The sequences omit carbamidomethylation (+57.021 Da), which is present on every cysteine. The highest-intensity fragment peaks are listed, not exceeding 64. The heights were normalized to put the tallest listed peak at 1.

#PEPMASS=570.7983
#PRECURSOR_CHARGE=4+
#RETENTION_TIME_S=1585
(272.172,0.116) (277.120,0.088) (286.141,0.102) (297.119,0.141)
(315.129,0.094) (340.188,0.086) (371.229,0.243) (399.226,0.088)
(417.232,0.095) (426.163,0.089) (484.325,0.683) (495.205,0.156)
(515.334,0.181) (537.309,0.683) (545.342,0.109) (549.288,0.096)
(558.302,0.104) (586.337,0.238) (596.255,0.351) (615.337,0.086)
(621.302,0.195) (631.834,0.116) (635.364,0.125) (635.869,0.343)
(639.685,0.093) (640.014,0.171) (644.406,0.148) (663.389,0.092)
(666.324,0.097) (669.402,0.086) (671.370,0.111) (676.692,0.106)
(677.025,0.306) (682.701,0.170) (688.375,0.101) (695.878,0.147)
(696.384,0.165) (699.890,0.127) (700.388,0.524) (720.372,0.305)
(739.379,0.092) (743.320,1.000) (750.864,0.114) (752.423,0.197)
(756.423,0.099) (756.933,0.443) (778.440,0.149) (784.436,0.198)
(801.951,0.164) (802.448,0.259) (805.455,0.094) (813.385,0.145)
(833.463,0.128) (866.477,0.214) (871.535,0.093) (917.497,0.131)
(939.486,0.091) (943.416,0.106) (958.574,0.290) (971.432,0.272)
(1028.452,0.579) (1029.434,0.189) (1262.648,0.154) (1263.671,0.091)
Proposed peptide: SFEGQEVIKPFNALVCKGEK
Chance of being right: 99%
Runners-up: none close
Molecular formula: C102H162N26O31S | Theoretical neutral mass: 2279.1620 Da | Precursor mass error: +0.9 ppm | Matched intensity: 22% | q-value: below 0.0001 | Source protein: Probable ATP-binding protein YbiT (MXAN_4586, Q1D3L9) | Residues: 325-344 | Taxon: Myxococcus xanthus | Neutral mass: 2279.164 Da
Interpreted peaks: 621.30 is y5; 720.37 is y6; 833.46 is y7; 417.23 is y7++; 340.19 is y9+++; 695.88 is y12++; 752.42 is y13++; 801.95 is y14++; 866.48 is y15++; 639.69 is y17+++; 682.70 is y18+++; 1262.65 is b11; 631.83 is b11++; 549.29 is b10-H2O++; 640.01 is y17+++ isotope; 696.38 is y12++ isotope; 802.45 is y14++ isotope

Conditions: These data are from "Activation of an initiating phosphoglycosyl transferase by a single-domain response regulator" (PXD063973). Sample: Myxococcus xanthus DK 1622. Experimental condition: strain: DK1622 background; material: cells. Digestion was done with trypsin. MS2 spectra: HCD, acquired on Orbitrap Exploris 480.